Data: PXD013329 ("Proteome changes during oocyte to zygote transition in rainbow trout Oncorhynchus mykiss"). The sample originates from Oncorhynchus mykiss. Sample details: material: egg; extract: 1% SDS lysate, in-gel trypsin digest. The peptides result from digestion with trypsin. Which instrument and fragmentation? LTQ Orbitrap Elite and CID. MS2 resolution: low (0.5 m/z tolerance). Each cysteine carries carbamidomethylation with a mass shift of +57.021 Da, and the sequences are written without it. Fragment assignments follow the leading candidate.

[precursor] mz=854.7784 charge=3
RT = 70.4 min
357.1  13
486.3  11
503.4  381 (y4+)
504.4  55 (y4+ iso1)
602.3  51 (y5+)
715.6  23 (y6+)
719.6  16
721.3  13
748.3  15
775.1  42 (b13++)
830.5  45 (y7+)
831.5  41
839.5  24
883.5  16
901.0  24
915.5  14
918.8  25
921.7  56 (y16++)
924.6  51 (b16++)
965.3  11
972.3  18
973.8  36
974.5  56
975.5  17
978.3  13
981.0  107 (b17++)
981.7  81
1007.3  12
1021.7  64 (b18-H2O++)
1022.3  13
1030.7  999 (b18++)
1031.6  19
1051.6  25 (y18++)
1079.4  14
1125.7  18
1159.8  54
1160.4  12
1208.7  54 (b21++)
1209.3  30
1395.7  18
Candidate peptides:
1) IMSEFIPGHIPYYLADLVPMQK (prob. 0.99)
Mods: none
Molecular formula: C121H184N26O31S2
Calculated mass: 2561.3062 Da
Precursor mass error: +2.8 ppm
Explained intensity: 75%
Bonds covered: 8 of 21
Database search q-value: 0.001
Protein match: Phosvitin (A0A8K9WUJ9)
Position in protein: 1267-1288
Order taken from the database: I1-E4, F5-I6, P7-Y13, L14-A15, P19-Q21